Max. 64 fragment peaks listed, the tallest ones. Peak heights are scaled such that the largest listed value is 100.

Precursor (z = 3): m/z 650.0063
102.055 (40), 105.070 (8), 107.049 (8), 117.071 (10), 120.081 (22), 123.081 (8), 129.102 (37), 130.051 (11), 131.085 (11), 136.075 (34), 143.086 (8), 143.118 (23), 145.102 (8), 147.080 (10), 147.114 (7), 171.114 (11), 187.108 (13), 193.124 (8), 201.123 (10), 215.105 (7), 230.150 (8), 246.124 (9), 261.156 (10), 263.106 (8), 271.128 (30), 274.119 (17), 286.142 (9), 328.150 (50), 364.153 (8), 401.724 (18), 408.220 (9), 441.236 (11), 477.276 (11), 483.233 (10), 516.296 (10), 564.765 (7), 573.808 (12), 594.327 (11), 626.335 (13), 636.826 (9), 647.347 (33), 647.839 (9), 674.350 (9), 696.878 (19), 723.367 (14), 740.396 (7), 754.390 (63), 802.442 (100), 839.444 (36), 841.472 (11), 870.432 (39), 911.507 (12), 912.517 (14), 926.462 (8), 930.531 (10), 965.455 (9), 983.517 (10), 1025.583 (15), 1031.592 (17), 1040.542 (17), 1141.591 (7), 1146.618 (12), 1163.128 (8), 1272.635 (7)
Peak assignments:
147.114,y1
477.276,y4
802.442,y7
401.724,y7++
930.531,y8
1031.592,y9
516.296,y9++
1146.618,y10
573.808,y10++
647.347,y11++
696.878,y12++
754.390,y13++
839.444,y15++
271.128,b2
328.150,b3
441.236,b4
129.102,y1-H2O
912.517,y8-H2O
143.118,internal GI-CO
171.114,internal GI
187.108,internal DV-CO
215.105,internal DV
230.150,internal TK
286.142,internal GID
364.153,internal FDT
102.055,immonium E
120.081,immonium F
Likeliest peptide: [+27.9949]-LEGIDVFDTKPLDSSRK (0.85)
Mods: formylation on the N-terminus
Formula: C85H138N22O30
Calculated monoisotopic mass: 1946.9949 Da
Cleavages seen: 11 of 16
Protein match: Cytochrome c oxidase subunit 4, mitochondrial (COX4, P04037)
Protein positions: 75-91
Protein's organism: Saccharomyces cerevisiae
Precursor neutral mass: 1946.997 Da

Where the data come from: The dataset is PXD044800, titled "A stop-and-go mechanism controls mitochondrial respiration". The sample under study is from Saccharomyces cerevisiae. Sample conditions: material: mitochondria. Proteolysis was carried out with trypsin. The experiment used Orbitrap Exploris 480 as its mass spectrometer.